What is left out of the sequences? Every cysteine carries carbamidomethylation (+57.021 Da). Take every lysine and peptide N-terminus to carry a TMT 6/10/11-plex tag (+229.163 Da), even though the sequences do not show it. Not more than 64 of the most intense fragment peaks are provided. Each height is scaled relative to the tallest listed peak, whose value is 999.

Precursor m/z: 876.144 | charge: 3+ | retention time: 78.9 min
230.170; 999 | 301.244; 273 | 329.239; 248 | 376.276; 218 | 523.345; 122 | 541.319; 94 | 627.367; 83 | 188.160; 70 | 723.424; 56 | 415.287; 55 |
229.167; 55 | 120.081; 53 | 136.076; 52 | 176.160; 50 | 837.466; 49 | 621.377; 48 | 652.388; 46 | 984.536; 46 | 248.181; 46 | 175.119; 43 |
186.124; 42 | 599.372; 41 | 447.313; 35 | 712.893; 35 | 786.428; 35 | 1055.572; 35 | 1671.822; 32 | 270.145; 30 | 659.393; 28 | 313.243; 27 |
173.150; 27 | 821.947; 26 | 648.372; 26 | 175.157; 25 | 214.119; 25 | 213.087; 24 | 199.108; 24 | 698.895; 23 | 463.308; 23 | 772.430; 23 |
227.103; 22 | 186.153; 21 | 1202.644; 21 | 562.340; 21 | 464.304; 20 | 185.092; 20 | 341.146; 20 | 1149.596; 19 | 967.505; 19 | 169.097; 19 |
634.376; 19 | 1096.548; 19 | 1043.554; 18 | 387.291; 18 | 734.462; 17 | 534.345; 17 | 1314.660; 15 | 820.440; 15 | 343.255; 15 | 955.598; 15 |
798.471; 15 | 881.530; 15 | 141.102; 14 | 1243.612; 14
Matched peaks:
120.08  imm. F
185.09  internal-PD-CO
199.11  internal-PE-CO
213.09  internal-PD
227.10  internal-PE
230.17  intact tag
301.24  a1
329.24  b1
341.15  internal-PEN
376.28  y1
387.29  internal-GK-CO
415.29  internal-GK
523.35  y2
541.32  b3
627.37  internal-PDGK
634.38  y3-H2O
648.37  b8++
652.39  y3
712.89  b9++
723.42  y4
786.43  b10++
820.44  y5-NH3
821.95  b11++
837.47  y5
955.60  b5
967.51  y6-NH3
984.54  y6
1043.55  y14++
1055.57  y7
1149.60  y16++
1202.64  y8
1314.66  y9-NH3
1671.82  y12
Leading candidate: VPDGKPENEFAFNAEFK 0.99
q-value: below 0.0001
Protein match: Inorganic pyrophosphatase (Ppa1, Q9D819)
Position in protein: 195-211
Order taken from the database: P2-D3, G4-K5, P6-N8

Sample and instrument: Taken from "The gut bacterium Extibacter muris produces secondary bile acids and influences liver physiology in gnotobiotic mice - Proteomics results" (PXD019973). The sample material stems from Mus musculus. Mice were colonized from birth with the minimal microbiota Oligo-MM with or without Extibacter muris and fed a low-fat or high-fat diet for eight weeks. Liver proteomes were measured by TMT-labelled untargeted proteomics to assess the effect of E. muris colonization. Sample conditions: material: liver. Protease for the digest: trypsin. Analysis was carried out on Q Exactive HF.